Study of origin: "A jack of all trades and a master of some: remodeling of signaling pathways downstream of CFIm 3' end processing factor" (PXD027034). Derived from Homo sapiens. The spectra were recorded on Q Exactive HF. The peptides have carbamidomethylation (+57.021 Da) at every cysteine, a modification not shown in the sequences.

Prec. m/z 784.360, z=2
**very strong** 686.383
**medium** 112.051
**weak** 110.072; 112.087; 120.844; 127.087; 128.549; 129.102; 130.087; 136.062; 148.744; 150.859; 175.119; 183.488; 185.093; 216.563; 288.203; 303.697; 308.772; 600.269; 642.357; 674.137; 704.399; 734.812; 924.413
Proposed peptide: no peptide assigned
Measured neutral mass: 1566.705 Da